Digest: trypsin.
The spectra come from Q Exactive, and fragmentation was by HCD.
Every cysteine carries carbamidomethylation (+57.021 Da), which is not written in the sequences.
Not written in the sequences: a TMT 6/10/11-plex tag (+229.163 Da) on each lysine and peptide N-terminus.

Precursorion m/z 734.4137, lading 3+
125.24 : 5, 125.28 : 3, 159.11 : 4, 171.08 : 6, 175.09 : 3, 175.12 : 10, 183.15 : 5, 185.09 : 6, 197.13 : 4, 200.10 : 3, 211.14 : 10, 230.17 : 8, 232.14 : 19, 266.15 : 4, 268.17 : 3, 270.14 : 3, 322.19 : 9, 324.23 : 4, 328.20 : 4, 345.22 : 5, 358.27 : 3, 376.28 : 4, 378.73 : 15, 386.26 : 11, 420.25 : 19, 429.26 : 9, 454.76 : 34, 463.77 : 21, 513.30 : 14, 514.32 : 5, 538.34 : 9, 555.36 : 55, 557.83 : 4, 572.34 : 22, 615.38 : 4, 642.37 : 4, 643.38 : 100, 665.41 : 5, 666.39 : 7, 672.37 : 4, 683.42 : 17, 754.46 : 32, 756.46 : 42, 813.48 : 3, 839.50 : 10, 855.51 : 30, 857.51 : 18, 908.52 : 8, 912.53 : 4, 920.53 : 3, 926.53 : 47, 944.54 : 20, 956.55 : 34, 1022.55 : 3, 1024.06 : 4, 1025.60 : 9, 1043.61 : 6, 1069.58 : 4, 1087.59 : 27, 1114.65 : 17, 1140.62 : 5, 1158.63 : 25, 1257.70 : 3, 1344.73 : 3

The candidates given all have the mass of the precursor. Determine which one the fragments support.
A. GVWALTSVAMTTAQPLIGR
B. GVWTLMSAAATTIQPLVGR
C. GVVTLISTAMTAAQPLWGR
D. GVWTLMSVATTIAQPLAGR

The answer is A, GVWALTSVAMTTAQPLIGR. b and y ions matched: 20 for A, 4 for B, 3 for C and 6 for D.

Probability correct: 99%
Annotation:
y1	175.12
y2	232.14
y3	345.22
y5	555.36
y6	683.42
y7	754.46
y8	855.51
y9	956.55
y10	1087.59
y11	1158.63
y12	1257.70
y13	1344.73
b2	386.26
b3	572.34
b4	643.38
b5	756.46
b6	857.51
b7	944.54
b8	1043.61
b9	1114.65
y3-NH3	328.20
y5-NH3	538.34
y6-NH3	666.39
y10-H2O	1069.58
y11-H2O	1140.62
b6-H2O	839.50
b7-H2O	926.53
b8-H2O	1025.60
a2	358.27
a4	615.38
internal PL-CO	183.15
internal AQ	200.10
internal PL	211.14
internal PLI	324.23
whole tag	230.17